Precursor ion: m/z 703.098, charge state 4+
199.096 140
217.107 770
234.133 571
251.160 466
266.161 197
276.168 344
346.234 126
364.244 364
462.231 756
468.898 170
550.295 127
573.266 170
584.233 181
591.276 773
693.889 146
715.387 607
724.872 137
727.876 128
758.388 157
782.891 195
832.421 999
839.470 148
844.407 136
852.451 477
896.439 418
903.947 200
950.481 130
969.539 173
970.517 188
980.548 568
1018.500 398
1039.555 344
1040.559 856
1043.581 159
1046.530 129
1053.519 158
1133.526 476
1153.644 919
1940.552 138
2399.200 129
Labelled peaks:
- y2, 276.168
- y4, 462.231
- y5, 591.276
- y8, 832.421
- y9, 1018.500
- y10, 1133.526
- b6, 715.387
- b7, 852.451
- b8, 980.548
- b12 2+, 724.872
- b15 2+, 896.439
- b18 2+, 1053.519
- y5-H2O, 573.266
- internal HK, 266.161
- internal PENQD, 584.233
First choice: NRYPALHKPENQDIDWGALEGETR
Posterior probability: 0.90
Modified residues: none
Elemental formula: C122H185N37O40
Backbone bonds with an ion: 11 of 23
Protein match: Plastin-2 (LCP1, P13796)
Protein positions: 372-395
Organism: Homo sapiens
Neutral mass: 2808.363 Da

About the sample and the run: The sample was taken from Homo sapiens. The sample: material: cultured colon cancer cells; method: Q Exactive LC-MS/MS. Fragmented using HCD.